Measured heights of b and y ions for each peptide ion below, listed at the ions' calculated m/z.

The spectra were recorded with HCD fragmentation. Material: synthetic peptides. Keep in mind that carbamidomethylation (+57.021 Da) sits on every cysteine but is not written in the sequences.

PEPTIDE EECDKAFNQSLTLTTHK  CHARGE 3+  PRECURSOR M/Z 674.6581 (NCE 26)
147.113 : 9 y1+; 259.092 : 16 b2+; 284.172 : 10 y2+; 300.179 : 2 y5++; 350.703 : 10 y6++
385.219 : 11 y3+; 407.245 : 8 y7++; 419.123 : 2 b3+; 450.761 : 8 y8++; 486.267 : 28 y4+
497.700 : 3 b8++; 514.790 : 3 y9++; 534.150 : 2 b4+; 561.730 : 5 b9++; 571.812 : 6 y10++
599.351 : 33 y5+; 605.246 : 8 b10++; 645.346 : 3 y11++; 662.245 : 1 b5+; 680.865 : 4 y12++
700.399 : 100 y6+; 712.312 : 4 b12++; 733.282 : 4 b6+; 744.912 : 9 y13++; 802.426 : 12 y14++
813.483 : 47 y7+; 880.351 : 6 b7+; 882.441 : 30 y15++; 900.515 : 52 y8+; 946.962 : 3 y16++
994.393 : 7 b8+; 1028.573 : 6 y9+; 1122.452 : 3 b9+; 1142.616 : 3 y10+; 1209.484 : 4 b10+
1360.722 : 2 y12+

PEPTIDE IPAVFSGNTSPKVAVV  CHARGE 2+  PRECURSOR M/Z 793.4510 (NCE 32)
118.086 : 6 y1+; 211.144 : 69 b2+; 217.155 : 18 y2+; 282.181 : 100 b3+; 381.250 : 58 b4+
515.355 : 4 y5+; 528.318 : 18 b5+; 612.408 : 63 y6+; 615.350 : 12 b6+; 649.859 : 34 b13++
685.377 : 22 b14++; 699.440 : 14 y7+; 734.912 : 7 b15++; 736.909 : 20 y15++; 786.414 : 13 b8+
800.488 : 7 y8+; 887.462 : 9 b9+; 914.531 : 9 y9+; 971.552 : 27 y10+; 974.494 : 26 b10+
1058.584 : 47 y11+; 1071.547 : 7 b11+; 1199.642 : 6 b12+; 1205.652 : 58 y12+; 1298.710 : 5 b13+
1304.721 : 14 y13+; 1369.747 : 6 b14+; 1375.758 : 20 y14+; 1472.811 : 7 y15+

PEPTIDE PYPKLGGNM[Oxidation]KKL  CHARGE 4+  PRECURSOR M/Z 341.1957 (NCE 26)
132.102 : 18 y1+; 243.639 : 14 b4++; 260.197 : 16 y2+; 261.123 : 69 b2+; 268.167 : 3 y4++
292.837 : 6 y8+++; 300.181 : 11 b5++; 335.536 : 3 y9+++; 353.699 : 11 y6++; 358.176 : 3 b3+
367.886 : 48 y10+++; 382.210 : 100 y7++; 388.292 : 9 y3+; 410.894 : 5 b11+++; 422.241 : 22 y11+++
438.752 : 40 y8++; 486.271 : 15 b4+; 502.800 : 19 y9++; 535.327 : 6 y4+; 551.326 : 38 y10++
706.392 : 5 y6+; 763.413 : 26 y7+; 876.497 : 10 y8+

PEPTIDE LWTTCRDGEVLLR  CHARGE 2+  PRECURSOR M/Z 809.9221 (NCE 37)
175.119 : 100 y1+; 288.203 : 12 y2+; 300.171 : 36 b2+; 401.218 : 4 b3+; 401.287 : 6 y3+
500.355 : 29 y4+; 559.293 : 10 y9++; 660.340 : 4 y11++; 686.420 : 70 y6+; 753.380 : 6 y12++
801.446 : 43 y7+; 818.398 : 5 b6+; 933.425 : 30 b7+; 1119.489 : 47 b9+; 1218.557 : 25 b10+
1331.641 : 22 b11+; 1444.725 : 5 b12+

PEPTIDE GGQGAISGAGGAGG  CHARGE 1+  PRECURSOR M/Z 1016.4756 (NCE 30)
243.109 : 30 b3+; 261.119 : 6 y4+; 300.130 : 16 b4+; 318.141 : 21 y5+; 371.167 : 70 b5+
389.178 : 13 y6+; 446.199 : 36 y7+; 484.251 : 22 b6+; 533.231 : 100 y8+; 571.283 : 31 b7+
628.305 : 16 b8+; 646.315 : 35 y9+; 699.342 : 27 b9+; 756.363 : 23 b10+; 813.385 : 13 b11+
884.422 : 21 b12+; 941.444 : 11 b13+

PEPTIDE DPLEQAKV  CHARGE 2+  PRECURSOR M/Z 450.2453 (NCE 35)
118.086 : 21 y1+; 213.087 : 79 b2+; 246.181 : 71 y2+; 317.218 : 53 y3+; 326.171 : 37 b3+
344.205 : 3 y6++; 392.732 : 74 y7++; 445.277 : 39 y4+; 455.214 : 24 b4+; 574.320 : 100 y5+
583.272 : 16 b5+; 654.309 : 13 b6+; 687.404 : 85 y6+; 784.456 : 6 y7+

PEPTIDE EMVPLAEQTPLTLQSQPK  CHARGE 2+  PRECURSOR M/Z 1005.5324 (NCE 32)
147.113 : 3 y1+; 244.166 : 27 y2+; 261.090 : 38 b2+; 360.159 : 5 b3+; 372.224 : 3 y3+
457.212 : 3 b4+; 459.256 : 12 y4+; 506.295 : 2 y9++; 570.296 : 5 b5+; 587.315 : 14 y5+
641.333 : 6 b6+; 700.399 : 9 y6+; 770.375 : 2 b7+; 801.446 : 12 y7+; 825.957 : 50 y15++
875.491 : 5 y16++; 898.434 : 2 b8+; 914.531 : 3 y8+; 999.482 : 2 b9+; 1011.583 : 100 y9+
1112.631 : 41 y10+; 1240.690 : 25 y11+; 1369.732 : 30 y12+; 1423.750 : 4 b13+; 1440.769 : 32 y13+
1553.853 : 6 y14+; 1650.906 : 29 y15+

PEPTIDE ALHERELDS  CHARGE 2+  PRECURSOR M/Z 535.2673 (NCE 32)
106.050 : 7 y1+; 221.077 : 7 y2+; 304.169 : 7 b5++; 322.187 : 13 b3+; 368.690 : 8 b6++
443.207 : 100 y7++; 482.746 : 26 b8++; 499.749 : 11 y8++; 619.305 : 15 y5+; 736.374 : 7 b6+
748.347 : 48 y6+; 885.406 : 51 y7+; 964.485 : 8 b8+

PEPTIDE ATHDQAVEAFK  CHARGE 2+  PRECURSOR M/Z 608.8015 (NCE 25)
147.113 : 9 y1+; 173.092 : 2 b2+; 294.181 : 8 y2+; 310.151 : 11 b3+; 365.218 : 9 y3+
425.178 : 7 b4+; 426.696 : 3 b8++; 462.215 : 2 b9++; 494.261 : 6 y4+; 522.759 : 100 y9++
553.237 : 5 b5+; 573.283 : 20 y10++; 593.329 : 3 y5+; 624.274 : 4 b6+; 664.366 : 7 y6+
723.342 : 6 b7+; 792.425 : 9 y7+; 852.385 : 7 b8+; 907.452 : 26 y8+; 923.422 : 11 b9+
1044.511 : 6 y9+; 1070.490 : 6 b10+

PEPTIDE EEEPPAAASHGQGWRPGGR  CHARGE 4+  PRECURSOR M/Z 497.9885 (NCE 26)
259.092 : 5 b2+; 369.857 : 2 y10+++; 388.135 : 1 b3+; 398.867 : 2 y11+++; 422.546 : 5 y12+++
446.225 : 8 y13+++; 469.904 : 8 y14+++; 485.752 : 4 y9++; 502.255 : 58 y15+++; 534.606 : 100 y16+++
554.281 : 3 y10++; 577.620 : 1 y17+++; 597.797 : 5 y11++; 633.316 : 5 y12++; 668.835 : 6 y13++
704.353 : 4 y14++; 752.879 : 10 y15++

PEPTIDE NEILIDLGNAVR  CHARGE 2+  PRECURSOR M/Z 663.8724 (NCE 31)
175.119 : 7 y1+; 244.093 : 100 b2+; 274.187 : 3 y2+; 345.224 : 3 y3+; 357.177 : 96 b3+
459.267 : 5 y4+; 470.261 : 24 b4+; 516.289 : 28 y5+; 583.345 : 2 b5+; 629.373 : 36 y6+
698.372 : 2 b6+; 744.400 : 71 y7+; 857.484 : 77 y8+; 970.568 : 88 y9+; 1083.652 : 28 y10+

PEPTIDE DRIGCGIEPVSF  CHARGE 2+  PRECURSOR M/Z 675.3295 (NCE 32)
166.086 : 43 y1+; 253.118 : 76 y2+; 272.135 : 4 b2+; 330.150 : 2 b6++; 352.187 : 2 y3+
385.219 : 2 b3+; 386.692 : 4 b7++; 442.241 : 2 b4+; 449.239 : 26 y4+; 451.213 : 5 b8++
499.740 : 9 b9++; 549.274 : 1 b10++; 578.282 : 2 y5+; 592.790 : 1 b11++; 602.271 : 4 b5+
659.293 : 12 b6+; 772.377 : 29 b7+; 901.420 : 100 b8+; 998.472 : 1 b9+; 1097.541 : 34 b10+
1184.573 : 4 b11+